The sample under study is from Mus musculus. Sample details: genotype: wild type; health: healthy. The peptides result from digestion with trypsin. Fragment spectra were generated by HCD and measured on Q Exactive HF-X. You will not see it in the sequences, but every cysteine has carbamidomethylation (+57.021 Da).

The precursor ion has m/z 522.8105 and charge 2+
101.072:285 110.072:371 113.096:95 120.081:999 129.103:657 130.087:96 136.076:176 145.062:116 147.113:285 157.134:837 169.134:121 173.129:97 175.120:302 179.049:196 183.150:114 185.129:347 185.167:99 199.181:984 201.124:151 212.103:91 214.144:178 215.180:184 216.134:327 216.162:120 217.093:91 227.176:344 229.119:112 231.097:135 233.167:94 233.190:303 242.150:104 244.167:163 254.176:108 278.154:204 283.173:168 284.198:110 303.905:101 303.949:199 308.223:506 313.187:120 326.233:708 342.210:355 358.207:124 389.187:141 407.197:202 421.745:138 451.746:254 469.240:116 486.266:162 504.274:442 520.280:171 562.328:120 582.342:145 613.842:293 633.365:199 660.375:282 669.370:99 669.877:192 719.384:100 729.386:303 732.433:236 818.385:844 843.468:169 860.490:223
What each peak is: immonium Q = 101.072, y1-18 = 129.103, y1-17 = 130.087, y1 = 147.113, a2 = 157.134, b2 = 185.129, y2 = 278.154, b3 = 313.187, y6-17^2+ = 358.207, y3-18 = 389.187, y3 = 407.197, y7-18^2+ = 421.745, y4 = 520.280, y5 = 633.365, y6 = 732.433, y7-17 = 843.468, y7 = 860.490
Candidate sequences:
#1 ALQVLIEMK, 99%
Modifications: none
Chemical formula: C47H85N11O13S
Theoretical neutral mass: 1043.6049 Da
Bonds covered: 7 of 8
Precursor neutral mass: 1043.606 Da
Order taken from the database: A1-L2